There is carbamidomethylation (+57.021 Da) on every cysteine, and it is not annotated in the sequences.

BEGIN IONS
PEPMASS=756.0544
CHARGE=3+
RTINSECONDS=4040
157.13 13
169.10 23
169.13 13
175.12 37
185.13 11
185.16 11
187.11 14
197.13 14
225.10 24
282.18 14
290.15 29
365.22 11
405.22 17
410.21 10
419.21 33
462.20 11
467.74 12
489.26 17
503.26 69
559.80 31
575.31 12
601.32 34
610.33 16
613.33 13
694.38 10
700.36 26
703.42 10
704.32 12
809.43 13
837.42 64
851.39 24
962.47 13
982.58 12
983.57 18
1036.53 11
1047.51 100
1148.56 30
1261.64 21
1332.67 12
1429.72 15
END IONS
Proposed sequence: RVDLESHPALTPVFLEGDDR (99%)
Mods: none
Molecular formula: C99H156N28O33
Error: +1.1 ppm
Explained intensity: 82%
Backbone bonds with an ion: 12 of 19
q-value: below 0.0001
Order not fixed by the main ion series: R1-E5, P12-V13, L15-E16, G17-D18
Marked peaks:
157.13,internal AL-CO
169.10,internal PA
169.13,internal PV-CO
175.12,y1
185.13,internal AL
197.13,internal PV
225.10,internal SH
282.18,internal PAL
290.15,y2
410.21,b7-H2O²⁺
419.21,b7²⁺
462.20,y4
467.74,b8²⁺
503.26,b9²⁺
559.80,b10²⁺
601.32,b11-H2O²⁺
610.33,b11²⁺
613.33,b5
700.36,b6
704.32,y6
809.43,a7
837.42,b7
851.39,y7
1047.51,y9
1148.56,y10
1261.64,y11
1332.67,y12
1429.72,y13

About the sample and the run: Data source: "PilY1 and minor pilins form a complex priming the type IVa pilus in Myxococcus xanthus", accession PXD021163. Organism(s): Myxococcus xanthus DK 1622. The proteins were cleaved with trypsin. Spectrometer: Q Exactive.